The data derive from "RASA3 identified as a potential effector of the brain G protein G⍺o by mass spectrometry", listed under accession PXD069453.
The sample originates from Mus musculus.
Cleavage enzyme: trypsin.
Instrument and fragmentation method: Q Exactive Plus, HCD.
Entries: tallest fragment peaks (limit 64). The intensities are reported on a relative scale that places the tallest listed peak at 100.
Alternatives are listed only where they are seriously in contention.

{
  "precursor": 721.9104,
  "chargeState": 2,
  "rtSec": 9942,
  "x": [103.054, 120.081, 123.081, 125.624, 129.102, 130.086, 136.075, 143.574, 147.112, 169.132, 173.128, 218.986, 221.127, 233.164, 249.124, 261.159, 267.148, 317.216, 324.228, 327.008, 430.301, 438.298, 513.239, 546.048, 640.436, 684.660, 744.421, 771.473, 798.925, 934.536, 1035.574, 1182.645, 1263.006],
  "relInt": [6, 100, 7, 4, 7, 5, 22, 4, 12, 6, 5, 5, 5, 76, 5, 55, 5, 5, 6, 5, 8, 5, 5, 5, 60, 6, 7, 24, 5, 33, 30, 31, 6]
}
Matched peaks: 147.112 = y1 +K; 317.216 = y3 +GL; 430.301 = y4 +L; 640.436 = y6 +PL; 771.473 = y7 +M; 934.536 = y8 +Y; 1035.574 = y9 +T; 1182.645 = y10 +F; 261.159 = b2 +IF; 129.102 = y1-H2O; 130.086 = y1-NH3; 233.164 = a2; 221.127 = int(FT-CO); 249.124 = int(FT); 324.228 = int(PLL); 120.081 = F immonium; 136.075 = Y immonium
Top hit: IFFTYMPLLGLK, probability 99%
PTMs: none
Calculated mass: 1441.8043 Da
Mass error: +1.3 ppm
Intensity explained: 85%
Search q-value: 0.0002
Protein match: Acyl-CoA (8-3)-desaturase (Fads1, Q920L1)
Location: 309-320
Species: Mus musculus
Stretches of unproven order: I1-F2, P7-L8, G10-L11